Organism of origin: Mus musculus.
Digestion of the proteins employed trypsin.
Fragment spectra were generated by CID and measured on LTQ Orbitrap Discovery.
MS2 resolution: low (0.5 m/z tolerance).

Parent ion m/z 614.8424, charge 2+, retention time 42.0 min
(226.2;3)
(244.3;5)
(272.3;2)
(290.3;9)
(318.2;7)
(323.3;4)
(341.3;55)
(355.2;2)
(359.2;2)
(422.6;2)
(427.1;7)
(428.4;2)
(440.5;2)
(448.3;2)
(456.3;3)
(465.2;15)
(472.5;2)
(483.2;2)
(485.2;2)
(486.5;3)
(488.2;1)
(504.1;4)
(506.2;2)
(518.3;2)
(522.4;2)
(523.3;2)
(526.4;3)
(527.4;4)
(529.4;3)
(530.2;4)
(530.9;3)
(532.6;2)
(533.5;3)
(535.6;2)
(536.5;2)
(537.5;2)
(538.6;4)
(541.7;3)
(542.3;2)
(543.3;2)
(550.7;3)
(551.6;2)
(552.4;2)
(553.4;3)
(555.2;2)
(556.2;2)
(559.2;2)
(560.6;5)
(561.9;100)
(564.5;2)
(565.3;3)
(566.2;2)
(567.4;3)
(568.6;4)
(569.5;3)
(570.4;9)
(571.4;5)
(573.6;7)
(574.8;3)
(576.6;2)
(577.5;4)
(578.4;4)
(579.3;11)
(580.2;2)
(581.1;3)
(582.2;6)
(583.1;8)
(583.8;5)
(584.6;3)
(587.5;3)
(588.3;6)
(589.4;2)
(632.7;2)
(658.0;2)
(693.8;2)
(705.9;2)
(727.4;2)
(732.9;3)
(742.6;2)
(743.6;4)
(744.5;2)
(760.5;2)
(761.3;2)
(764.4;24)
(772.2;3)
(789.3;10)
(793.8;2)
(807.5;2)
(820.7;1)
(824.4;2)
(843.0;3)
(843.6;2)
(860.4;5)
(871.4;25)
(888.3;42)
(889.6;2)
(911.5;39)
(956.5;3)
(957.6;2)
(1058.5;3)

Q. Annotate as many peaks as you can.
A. y2 (244.3), y3 (341.3), y5 (553.4), y7 (764.4), y8 (911.5), y9 (1058.5), b2 (318.2), b3 (465.2), b6 (789.3), b7 (888.3), b7-NH3 (871.4), a2 (290.3)

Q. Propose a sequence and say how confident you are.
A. [Carbamidomethyl]-LFM[Oxidation]PNLVPPK, probability 0.85

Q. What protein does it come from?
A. Troponin T, cardiac muscle (Tnnt2, P50752), residues 82 to 91.

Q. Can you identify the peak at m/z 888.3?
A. You are looking at b7 at m/z 888.3, which corresponds to the first 7 residues (LFMPNLV), charge 1+.